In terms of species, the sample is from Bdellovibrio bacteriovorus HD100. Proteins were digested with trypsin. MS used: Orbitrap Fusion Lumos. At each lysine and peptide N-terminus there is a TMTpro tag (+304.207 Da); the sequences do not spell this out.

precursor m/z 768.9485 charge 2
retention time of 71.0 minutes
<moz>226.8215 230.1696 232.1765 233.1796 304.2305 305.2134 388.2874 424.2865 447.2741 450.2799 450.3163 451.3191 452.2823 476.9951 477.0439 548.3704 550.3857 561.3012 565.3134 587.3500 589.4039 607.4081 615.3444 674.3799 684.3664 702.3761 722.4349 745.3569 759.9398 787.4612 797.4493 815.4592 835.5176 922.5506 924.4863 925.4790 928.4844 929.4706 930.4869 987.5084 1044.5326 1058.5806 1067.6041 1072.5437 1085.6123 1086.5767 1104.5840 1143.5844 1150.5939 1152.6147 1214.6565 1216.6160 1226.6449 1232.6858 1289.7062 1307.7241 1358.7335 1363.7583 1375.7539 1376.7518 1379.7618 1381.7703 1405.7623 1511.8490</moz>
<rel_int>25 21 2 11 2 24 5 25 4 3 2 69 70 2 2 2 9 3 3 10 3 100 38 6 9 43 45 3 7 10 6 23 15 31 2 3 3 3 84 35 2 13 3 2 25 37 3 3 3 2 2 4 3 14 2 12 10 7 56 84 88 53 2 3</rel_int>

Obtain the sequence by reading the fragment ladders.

In neutral form, the 2+ precursor at m/z 768.9485 has a mass of 1535.882 Da.

y series, read from the C-terminus, beginning at water plus a proton (19.018):
y1 451.3191: +432.3013 = K(+304.21)
y2 550.3857: +99.0666 = V
y3 607.4081: +57.0224 = G
y4 722.4349: +115.0268 = D
y5 835.5176: +113.0827 = L/I
y6 922.5506: +87.0330 = S
y7 1085.6123: +163.0617 = Y
Last y -> MH+ (whole peptide): 451.28 = F with the terminal +304.21

The b ladder begins at 1.007 (a proton) and is read from the N-terminus:
b1 452.2823: +451.2750 = F with the terminal +304.21
b2 615.3444: +163.0621 = Y
b3 702.3761: +87.0317 = S
b4 815.4592: +113.0831 = L/I
b5 930.4869: +115.0277 = D
b6 987.5084: +57.0215 = G
b7 1086.5767: +99.0683 = V
Going from the last b ion to the whole peptide (MH+ minus water): 432.30 = K(+304.21)

The peptide that matches is FYSIDGVK, with a calculated mass of 1535.884 Da. These steps cannot tell L from I.

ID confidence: 0.99
Fragment matches:
607.4081,y3
930.4869,b5
452.2823,b1
451.3191,y1
722.4349,y4
702.3761,b3
615.3444,b2
1086.5767,b7
987.5084,b6
922.5506,y6
1085.6123,y7
424.2865,a1
305.2134,whole tag
815.4592,b4
835.5176,y5
1058.5806,a7
587.3500,a2
787.4612,a4
550.3857,y2
684.3664,b3-H2O
759.9398,p-H2O++
797.4493,b4-H2O
674.3799,a3
1067.6041,y7-H2O